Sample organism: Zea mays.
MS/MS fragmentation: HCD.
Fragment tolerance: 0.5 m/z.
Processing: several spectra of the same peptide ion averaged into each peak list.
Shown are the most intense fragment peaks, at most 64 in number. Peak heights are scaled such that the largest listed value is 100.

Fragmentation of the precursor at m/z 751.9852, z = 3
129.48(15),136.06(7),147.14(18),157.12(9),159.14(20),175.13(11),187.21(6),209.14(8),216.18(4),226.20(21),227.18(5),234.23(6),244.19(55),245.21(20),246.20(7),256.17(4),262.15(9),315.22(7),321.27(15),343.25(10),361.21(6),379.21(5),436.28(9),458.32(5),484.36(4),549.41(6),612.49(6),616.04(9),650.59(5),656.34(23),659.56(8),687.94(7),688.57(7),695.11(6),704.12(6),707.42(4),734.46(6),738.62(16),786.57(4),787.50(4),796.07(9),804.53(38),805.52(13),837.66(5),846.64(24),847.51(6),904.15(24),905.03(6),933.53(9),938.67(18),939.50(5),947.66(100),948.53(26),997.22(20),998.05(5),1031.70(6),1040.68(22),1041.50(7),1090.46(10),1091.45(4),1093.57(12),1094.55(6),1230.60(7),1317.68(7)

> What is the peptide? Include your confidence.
{"SSSVSDTDSASHC(cam)EPGTLDSSK": "almost certain, 99%"}

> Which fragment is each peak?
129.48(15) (?),136.06(7) (?),147.14(18) (y_1),157.12(9) (b_2-H2O),159.14(20) (?),175.13(11) (b_2),187.21(6) (?),209.14(8) (?),216.18(4) (y_2-H2O),226.20(21) (?),227.18(5) (?),234.23(6) (?),244.19(55) (b_3-H2O),245.21(20) (?),246.20(7) (?),256.17(4) (?),262.15(9) (b_3),315.22(7) (?),321.27(15) (y_3),343.25(10) (b_4-H2O),361.21(6) (b_4),379.21(5) (?),436.28(9) (y_4),458.32(5) (?),484.36(4) (?),549.41(6) (y_5),612.49(6) (?),616.04(9) (y_11^2+),650.59(5) (?),656.34(23) (?),659.56(8) (?),687.94(7) (?),688.57(7) (?),695.11(6) (y_13^2+),704.12(6) (?),707.42(4) (y_7),734.46(6) (?),738.62(16) (y_14^2+),786.57(4) (?),787.50(4) (?),796.07(9) (y_15^2+),804.53(38) (y_8),805.52(13) (y_8 13C),837.66(5) (?),846.64(24) (y_16^2+),847.51(6) (?),904.15(24) (y_17^2+),905.03(6) (?),933.53(9) (y_9),938.67(18) (y_18-H2O^2+),939.50(5) (?),947.66(100) (y_18^2+),948.53(26) (?),997.22(20) (y_19^2+),998.05(5) (?),1031.70(6) (y_20-H2O^2+),1040.68(22) (y_20^2+),1041.50(7) (?),1090.46(10) (?),1091.45(4) (?),1093.57(12) (y_10),1094.55(6) (y_10 13C),1230.60(7) (y_11),1317.68(7) (y_12)

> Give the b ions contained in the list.
b2, b3 and b4.

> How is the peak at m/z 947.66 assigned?
That's y_18^2+ at m/z 947.66, in other words the last 18 residues (SDTDSASHCEPGTLDSSK), charge 2+.

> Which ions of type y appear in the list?
y1, y3, y4, y5, y7, y8, y9, y10, y11, y12, y13, y14, y15, y16, y17, y18, y19 and y20.

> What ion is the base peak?
That's y_18^2+ at m/z 947.66, in other words the last 18 residues (SDTDSASHCEPGTLDSSK), charge 2+.